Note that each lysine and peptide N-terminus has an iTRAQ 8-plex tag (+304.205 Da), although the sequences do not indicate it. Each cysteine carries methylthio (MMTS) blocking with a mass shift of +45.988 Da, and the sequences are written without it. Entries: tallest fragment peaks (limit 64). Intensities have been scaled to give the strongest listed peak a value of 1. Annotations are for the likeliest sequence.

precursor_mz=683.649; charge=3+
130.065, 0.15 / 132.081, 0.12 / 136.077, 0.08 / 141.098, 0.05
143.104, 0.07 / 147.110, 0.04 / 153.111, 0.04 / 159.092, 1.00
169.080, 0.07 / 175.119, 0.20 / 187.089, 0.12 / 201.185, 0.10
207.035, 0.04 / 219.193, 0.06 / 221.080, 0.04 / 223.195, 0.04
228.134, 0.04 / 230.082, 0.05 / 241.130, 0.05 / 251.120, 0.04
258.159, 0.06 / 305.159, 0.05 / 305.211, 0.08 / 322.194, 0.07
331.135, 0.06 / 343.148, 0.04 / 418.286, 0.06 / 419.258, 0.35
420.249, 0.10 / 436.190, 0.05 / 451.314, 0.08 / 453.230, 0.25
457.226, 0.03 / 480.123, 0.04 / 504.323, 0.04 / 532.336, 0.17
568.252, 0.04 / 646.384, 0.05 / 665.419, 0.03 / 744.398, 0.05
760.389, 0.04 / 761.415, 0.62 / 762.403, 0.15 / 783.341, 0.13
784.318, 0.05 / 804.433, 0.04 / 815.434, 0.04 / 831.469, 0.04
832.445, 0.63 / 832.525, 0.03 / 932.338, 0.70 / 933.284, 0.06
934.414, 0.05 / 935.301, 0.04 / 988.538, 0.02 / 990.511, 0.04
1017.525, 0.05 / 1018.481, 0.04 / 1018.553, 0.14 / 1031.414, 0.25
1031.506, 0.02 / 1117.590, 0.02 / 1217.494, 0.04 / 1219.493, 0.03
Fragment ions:
175.119  y1+ +R
453.230  y3+ +MF
568.252  y4+ +D
783.341  y6+ +TN
932.338  y7+ +C
1031.414  y8+ +V
1217.494  y9+ +W
419.258  b1+ +N
532.336  b2+ +I
646.384  b3+ +N
761.415  b4+ +D
832.445  b5+ +A
1117.590  b7+ +WV
305.159  y2-NH3+
744.398  b4-NH3+
815.434  b5-NH3+
228.134  internal IN
480.123  internal CTND
159.092  imm(W)
305.211  cleaved tag
Hits:
#1 NINDAWVCTNDMFR, 0.99
Mods: only the fixed ones | Elemental formula: C80[13C]7H133N24[15N]O26S3 | Backbone bonds with an ion: 11 of 13 | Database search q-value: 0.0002 | Protein match: Nuclear transport factor 2 (NUTF2, P61970) | Protein's organism: Homo sapiens

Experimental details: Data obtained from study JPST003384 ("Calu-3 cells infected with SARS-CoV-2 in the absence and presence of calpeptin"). Material from Homo sapiens was analysed. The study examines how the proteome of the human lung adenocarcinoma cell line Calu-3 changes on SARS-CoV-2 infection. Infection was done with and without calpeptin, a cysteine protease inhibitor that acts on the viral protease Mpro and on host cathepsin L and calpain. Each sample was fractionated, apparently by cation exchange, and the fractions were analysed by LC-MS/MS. Sample conditions: strain: Calu-3; material: cells. The peptides result from digestion with trypsin. Source instrument: TripleTOF 5600.